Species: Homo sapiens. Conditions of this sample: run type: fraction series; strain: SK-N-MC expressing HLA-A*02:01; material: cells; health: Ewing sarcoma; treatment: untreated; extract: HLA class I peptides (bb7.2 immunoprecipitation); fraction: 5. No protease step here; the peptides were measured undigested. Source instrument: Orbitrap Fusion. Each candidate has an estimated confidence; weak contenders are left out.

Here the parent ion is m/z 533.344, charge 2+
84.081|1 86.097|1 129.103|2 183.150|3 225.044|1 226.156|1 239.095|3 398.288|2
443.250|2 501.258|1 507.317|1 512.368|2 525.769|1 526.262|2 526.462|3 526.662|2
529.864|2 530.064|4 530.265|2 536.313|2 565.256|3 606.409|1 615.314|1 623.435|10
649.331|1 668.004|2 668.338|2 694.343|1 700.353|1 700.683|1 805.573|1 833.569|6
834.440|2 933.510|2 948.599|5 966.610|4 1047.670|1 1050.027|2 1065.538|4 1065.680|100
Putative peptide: RLKPKPIDV, probable, 90%
Modifications: none | Monoisotopic mass: 1064.6706 Da | Intensity explained: 68% | Bonds covered: 4 of 8 | Stretches of unproven order: R1-K3, P4-K5, P6-I7
Matched peaks:
- K-17 immonium, 84.08
- L/I immonium, 86.10
- b3, 398.29
- y4, 443.25
- b5-17, 606.41
- b5, 623.44
- a7, 805.57
- b7, 833.57
- b8, 948.60
- p, 1065.68